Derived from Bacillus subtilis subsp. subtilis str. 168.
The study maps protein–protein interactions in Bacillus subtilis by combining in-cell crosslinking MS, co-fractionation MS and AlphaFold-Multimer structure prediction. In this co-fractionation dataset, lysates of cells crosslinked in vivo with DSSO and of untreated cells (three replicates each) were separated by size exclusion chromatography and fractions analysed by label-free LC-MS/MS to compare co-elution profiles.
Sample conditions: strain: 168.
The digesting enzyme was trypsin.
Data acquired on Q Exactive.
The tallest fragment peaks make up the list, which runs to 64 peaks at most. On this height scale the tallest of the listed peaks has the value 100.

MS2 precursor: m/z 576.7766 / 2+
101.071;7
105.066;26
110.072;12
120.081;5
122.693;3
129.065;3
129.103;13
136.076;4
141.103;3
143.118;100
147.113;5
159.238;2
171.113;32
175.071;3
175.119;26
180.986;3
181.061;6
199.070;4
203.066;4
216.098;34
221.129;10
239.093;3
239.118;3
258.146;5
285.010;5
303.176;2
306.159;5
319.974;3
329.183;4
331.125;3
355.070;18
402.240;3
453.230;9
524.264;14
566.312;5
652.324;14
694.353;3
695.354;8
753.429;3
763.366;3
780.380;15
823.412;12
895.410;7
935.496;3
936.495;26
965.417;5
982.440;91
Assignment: AVSDQQAFMR
ID confidence: 99%
Other contenders: none found
Modifications: none
Formula: C48H77N15O16S
Error: -0.6 ppm
Intensity explained: 60%
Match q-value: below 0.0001
Protein's organism: Bacillus subtilis
Precursor neutral mass: 1151.539 Da
Order taken from the database: A1-V2
Peak annotations: a2 = 143.118 | y8 = 982.440 | b2 = 171.113 | y1 = 175.119 | y6 = 780.380 | y4 = 524.264 | y5 = 652.324 | y3 = 453.230 | immonium Q = 101.071 | y7 = 895.410 | immonium F = 120.081 | y8-NH3 = 965.417 | y2 = 306.159 | b3 = 258.146 | int SD = 203.066 | int SD-CO = 175.071 | int SDQ = 331.125